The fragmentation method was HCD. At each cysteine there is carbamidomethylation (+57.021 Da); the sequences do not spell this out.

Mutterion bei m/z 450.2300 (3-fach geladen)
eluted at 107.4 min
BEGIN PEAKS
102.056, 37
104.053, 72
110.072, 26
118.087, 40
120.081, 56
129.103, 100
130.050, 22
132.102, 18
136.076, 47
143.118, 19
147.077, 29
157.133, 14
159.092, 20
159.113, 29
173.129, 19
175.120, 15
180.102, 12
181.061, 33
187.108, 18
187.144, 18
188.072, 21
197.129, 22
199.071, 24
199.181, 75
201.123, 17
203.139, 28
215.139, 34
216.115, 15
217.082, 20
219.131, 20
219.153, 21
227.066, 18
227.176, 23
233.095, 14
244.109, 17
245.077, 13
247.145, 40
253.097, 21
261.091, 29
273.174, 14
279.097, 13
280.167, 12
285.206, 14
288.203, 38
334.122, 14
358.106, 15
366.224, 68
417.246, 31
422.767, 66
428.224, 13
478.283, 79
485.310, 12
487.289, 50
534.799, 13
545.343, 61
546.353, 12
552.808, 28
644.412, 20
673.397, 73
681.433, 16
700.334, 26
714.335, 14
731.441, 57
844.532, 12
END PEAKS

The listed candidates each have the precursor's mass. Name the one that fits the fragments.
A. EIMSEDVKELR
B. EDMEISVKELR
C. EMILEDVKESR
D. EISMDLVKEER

Chosen: B (EDMEISVKELR). b and y ions matched to peaks: 6 for A, 13 for B, 2 for C and 1 for D.

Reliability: good, 90%
Matched peaks: a1+ (102.06) | imm M (104.05) | y1+ (175.12) | a2+ (217.08) | b2-H2O+ (227.07) | b2+ (245.08) | y4++ (273.17) | y2+ (288.20) | b3-H2O+ (358.11) | y6++ (366.22) | y3+ (417.25) | y7++ (422.77) | y8-H2O++ (478.28) | y8++ (487.29) | y4+ (545.34) | y9++ (552.81) | y5+ (644.41) | y6+ (731.44) | y7+ (844.53)